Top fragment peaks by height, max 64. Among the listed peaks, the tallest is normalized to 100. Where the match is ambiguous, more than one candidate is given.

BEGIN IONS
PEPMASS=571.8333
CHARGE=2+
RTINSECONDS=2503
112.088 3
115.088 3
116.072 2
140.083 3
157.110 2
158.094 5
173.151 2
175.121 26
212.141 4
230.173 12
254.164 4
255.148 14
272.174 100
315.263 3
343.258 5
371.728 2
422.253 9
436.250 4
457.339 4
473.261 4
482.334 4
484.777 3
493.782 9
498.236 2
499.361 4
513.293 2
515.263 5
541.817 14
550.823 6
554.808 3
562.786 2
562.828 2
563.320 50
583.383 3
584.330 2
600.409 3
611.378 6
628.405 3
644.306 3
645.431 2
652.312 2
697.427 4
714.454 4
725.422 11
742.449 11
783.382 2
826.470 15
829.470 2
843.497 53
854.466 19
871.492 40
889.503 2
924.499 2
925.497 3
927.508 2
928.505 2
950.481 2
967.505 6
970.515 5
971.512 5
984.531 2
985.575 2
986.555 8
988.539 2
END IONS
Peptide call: [+229.1629]-IRENEPR (99%)
Chemical formula: C45[13C]4H84N15[15N]O15
Calculated mass: 1141.6407 Da
Share of listed intensity explained: 75%
Bond coverage: 6 of 6
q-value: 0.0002
Source protein: Multifunctional fusion protein (secD, B8FQU8)
Position in protein: 639-645
Precursor neutral mass: 1141.652 Da
Peak assignments: 112.088 = immonium R-NH3, 157.110 = y1-H2O, 158.094 = y1-NH3, 175.121 = y1, 230.173 = cleaved tag, 254.164 = y2-H2O, 255.148 = y2-NH3, 272.174 = y2, 315.263 = a1, 343.258 = b1, 371.728 = b4^2, 436.250 = b5^2, 482.334 = b2-NH3, 484.777 = b6^2, 498.236 = y4-NH3, 499.361 = b2, 515.263 = y4, 562.828 = p-H2O^2, 563.320 = p-NH3^2, 600.409 = a3, 611.378 = b3-NH3, 628.405 = b3, 644.306 = y5, 714.454 = a4, 725.422 = b4-NH3, 742.449 = b4, 783.382 = y6-NH3, 843.497 = a5, 854.466 = b5-NH3, 871.492 = b5

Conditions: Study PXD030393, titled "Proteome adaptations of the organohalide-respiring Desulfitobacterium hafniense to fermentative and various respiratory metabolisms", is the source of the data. Sample origin: Desulfitobacterium hafniense DCB-2. Conditions of this sample: strain: DCB-2; material: cells; extract: OFF-Gel peptide fraction; fraction: 07. Proteolysis: trypsin. Instrument: Orbitrap Fusion Lumos (fragmentation by HCD).